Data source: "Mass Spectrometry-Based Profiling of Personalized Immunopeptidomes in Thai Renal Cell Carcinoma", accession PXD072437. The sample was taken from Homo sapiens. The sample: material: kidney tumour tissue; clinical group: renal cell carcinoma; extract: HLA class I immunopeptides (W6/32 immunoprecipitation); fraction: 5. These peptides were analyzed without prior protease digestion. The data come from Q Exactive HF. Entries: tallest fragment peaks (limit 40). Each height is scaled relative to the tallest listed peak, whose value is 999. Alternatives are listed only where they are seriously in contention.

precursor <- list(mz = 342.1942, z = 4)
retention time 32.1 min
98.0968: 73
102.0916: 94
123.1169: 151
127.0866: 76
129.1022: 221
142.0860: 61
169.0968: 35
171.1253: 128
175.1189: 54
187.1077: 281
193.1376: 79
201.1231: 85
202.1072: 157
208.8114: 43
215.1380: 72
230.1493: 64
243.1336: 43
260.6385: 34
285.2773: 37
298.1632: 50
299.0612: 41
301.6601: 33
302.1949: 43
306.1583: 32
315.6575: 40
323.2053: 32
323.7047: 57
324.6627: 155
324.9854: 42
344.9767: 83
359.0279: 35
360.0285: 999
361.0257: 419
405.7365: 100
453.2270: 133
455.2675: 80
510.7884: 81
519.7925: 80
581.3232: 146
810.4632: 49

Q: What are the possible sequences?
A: DVLEVTKKFMR (99%)

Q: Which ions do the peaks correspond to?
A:
175.12	y1
187.11	a2
306.16	y2
405.74	y6^2
453.23	y3
455.27	y7^2
510.79	y8-H2O^2
519.79	y8^2
581.32	y4
810.46	y6

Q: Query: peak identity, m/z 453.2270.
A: m/z 453.2270, ion y3, the last 3 residues (FMR), charge 1+.

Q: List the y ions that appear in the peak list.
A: y1, y2, y3, y4, y6, y7 and y8.

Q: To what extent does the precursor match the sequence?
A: Calc. m/z 342.1944, error -0.7 ppm.

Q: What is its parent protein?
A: Eukaryotic initiation factor 4A-I (EIF4A1, P60842), residues 219 to 229 (not unique: other genes encoding it, 1).